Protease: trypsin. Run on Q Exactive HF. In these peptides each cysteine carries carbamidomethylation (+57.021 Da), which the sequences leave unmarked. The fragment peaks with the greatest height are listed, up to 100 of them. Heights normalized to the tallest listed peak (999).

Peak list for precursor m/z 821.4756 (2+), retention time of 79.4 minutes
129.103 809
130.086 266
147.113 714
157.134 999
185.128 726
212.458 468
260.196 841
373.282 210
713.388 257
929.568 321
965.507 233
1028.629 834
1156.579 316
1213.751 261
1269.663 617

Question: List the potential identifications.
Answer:
1) ALEDGKVESLNLIIK, probability 99%

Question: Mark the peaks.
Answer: 147.113 [y1] | 260.196 [y2] | 373.282 [y3] | 929.568 [y8] | 1028.629 [y9] | 1213.751 [y11] | 185.128 [b2] | 713.388 [b7] | 1156.579 [b11] | 1269.663 [b12] | 129.103 [y1-H2O] | 130.086 [y1-NH3] | 157.134 [a2]

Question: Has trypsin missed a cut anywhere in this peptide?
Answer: 1 altogether: after K6.

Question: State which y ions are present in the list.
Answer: y1, y2, y3, y8, y9 and y11.

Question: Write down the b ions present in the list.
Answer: b2, b7, b11 and b12.

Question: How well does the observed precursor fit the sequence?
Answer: That is an error of +1.1 ppm, since the calculated m/z is 821.4747.